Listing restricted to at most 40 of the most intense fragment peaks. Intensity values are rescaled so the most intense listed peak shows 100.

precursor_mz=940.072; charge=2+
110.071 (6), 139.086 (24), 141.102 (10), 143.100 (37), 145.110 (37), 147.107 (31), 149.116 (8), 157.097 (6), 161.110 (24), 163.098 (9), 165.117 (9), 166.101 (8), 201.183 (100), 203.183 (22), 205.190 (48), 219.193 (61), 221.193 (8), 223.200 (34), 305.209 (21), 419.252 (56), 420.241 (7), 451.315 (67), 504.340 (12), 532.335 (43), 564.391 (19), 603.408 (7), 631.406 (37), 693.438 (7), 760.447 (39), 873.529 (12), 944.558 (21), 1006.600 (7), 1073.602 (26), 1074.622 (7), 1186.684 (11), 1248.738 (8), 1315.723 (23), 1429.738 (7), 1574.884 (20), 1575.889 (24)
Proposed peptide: (+304.21)-NLVELAELELK(+304.21) (0.99)
Formula: C71[13C]14H147N19[15N]2O25
Calculated mass: 1878.1287 Da
Bond coverage: 10 of 10
Source protein: Sorting nexin 6 (A0A3Q1GM01)
Residues: 260-270
Protein's organism: Acanthochromis polyacanthus
Residues whose order the peaks leave open: none
Peak labels: y1 = 451.315, y2 = 564.391, y3 = 693.438, y6 = 1006.600, y8 = 1248.738, b1 = 419.252, b2 = 532.335, b3 = 631.406, b4 = 760.447, b5 = 873.529, b6 = 944.558, b7 = 1073.602, b8 = 1186.684, b9 = 1315.723, a2 = 504.340, a3 = 603.408, whole tag = 305.209

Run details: organism=Acanthochromis polyacanthus. Recorded for this sample: material: whole brain; time: juvenile, 5 weeks old; extract: protein, tryptic peptides, SCX fractionated; mixed channels: control and elevated CO2 (short-term, long-term, inter-generational) for sensitive and tolerant parental phenotypes. Proteolysis: trypsin. MS used: Q Exactive HF.